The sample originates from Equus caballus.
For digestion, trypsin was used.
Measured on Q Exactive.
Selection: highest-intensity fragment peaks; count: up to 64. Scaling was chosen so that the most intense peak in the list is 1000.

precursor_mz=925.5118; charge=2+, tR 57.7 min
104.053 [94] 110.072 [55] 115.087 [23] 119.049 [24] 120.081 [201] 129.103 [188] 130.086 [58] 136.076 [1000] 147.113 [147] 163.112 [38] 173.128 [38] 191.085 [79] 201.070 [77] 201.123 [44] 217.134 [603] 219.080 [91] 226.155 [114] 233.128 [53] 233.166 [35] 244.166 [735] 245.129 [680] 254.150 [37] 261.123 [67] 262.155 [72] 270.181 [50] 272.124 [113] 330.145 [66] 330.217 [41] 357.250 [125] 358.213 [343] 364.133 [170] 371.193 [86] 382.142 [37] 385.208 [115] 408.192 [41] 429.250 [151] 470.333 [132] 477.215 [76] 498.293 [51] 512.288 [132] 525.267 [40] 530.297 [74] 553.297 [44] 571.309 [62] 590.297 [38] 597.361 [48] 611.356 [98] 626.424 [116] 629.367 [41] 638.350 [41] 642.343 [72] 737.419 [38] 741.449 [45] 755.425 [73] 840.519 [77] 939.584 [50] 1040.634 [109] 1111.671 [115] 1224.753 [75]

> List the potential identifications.
MSYPFLATVVDGVLLPK
Chance of being right: 99%
Not ruled out: none

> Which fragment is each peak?
| m/z | ion |
|---|---|
| 147.11 | y1 |
| 244.17 | y2 |
| 357.25 | y3 |
| 470.33 | y4 |
| 626.42 | y6 |
| 741.45 | y7 |
| 840.52 | y8 |
| 939.58 | y9 |
| 1040.63 | y10 |
| 1111.67 | y11 |
| 1224.75 | y12 |
| 219.08 | b2 |
| 382.14 | b3 |
| 129.10 | y1-H2O |
| 130.09 | y1-NH3 |
| 226.16 | y2-H2O |
| 201.07 | b2-H2O |
| 364.13 | b3-H2O |
| 191.09 | a2 |
| 173.13 | internal TV-CO |
| 201.12 | internal TV |
| 217.13 | internal PF-CO |
| 233.13 | internal YP-CO |
| 245.13 | internal PF |
| 261.12 | internal YP |
| 270.18 | internal GVL |
| 272.12 | internal VDG |
| 358.21 | internal PFL |
| 371.19 | internal VVDG |
| 385.21 | internal DGVL |
| 408.19 | internal YPF |
| 429.25 | internal PFLA |
| 530.30 | internal PFLAT |
| 629.37 | internal PFLATV |
| 104.05 | imm M |
| 120.08 | imm F |
| 136.08 | imm Y |

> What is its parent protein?
Carboxylic ester hydrolase (LOC100050685, A0A9L0SFT5), residues 301 to 317.

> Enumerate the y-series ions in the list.
y1, y2, y3, y4, y6, y7, y8, y9, y10, y11 and y12.

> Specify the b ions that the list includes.
b2 and b3.